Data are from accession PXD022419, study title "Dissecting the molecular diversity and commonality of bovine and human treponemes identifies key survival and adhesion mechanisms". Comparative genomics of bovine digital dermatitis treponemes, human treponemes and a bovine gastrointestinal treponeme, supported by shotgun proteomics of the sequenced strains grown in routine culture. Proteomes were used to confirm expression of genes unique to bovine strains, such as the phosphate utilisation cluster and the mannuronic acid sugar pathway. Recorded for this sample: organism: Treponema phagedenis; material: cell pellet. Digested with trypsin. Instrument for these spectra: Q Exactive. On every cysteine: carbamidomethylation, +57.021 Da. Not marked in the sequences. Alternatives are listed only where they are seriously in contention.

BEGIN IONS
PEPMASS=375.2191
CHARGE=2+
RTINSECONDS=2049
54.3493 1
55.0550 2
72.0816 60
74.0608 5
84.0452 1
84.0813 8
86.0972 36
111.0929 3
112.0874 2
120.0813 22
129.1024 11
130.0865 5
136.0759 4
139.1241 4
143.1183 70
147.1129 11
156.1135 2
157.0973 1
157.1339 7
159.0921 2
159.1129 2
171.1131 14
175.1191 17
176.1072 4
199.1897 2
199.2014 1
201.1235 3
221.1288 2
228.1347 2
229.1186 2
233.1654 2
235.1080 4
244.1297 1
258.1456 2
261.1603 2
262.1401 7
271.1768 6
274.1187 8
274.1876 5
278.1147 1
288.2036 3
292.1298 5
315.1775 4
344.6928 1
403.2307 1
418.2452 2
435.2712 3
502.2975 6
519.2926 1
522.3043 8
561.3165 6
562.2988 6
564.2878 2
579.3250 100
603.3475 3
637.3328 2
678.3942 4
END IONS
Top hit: AVGSFIR
P(correct): 99%
PTMs: none
Molecular formula: C34H56N10O9
Precursor error: +0.6 ppm
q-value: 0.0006
Stretches of unproven order: none
What each peak is:
72.08,V immonium
86.10,L/I immonium
112.09,R-NH3 immonium
120.08,F immonium
129.10,int(VG-CO)
143.12,a2
157.10,int(VG)
171.11,b2
175.12,y1
228.13,b3
233.17,int(FI-CO)
235.11,int(SF)
244.13,int(VGS)
261.16,int(FI)
271.18,y2-NH3
274.12,int(GSF-H2O)
288.20,y2
292.13,int(GSF)
418.25,y3-NH3
435.27,y3
522.30,y4
561.32,y5-H2O
562.30,y5-NH3
579.33,y5
678.39,y6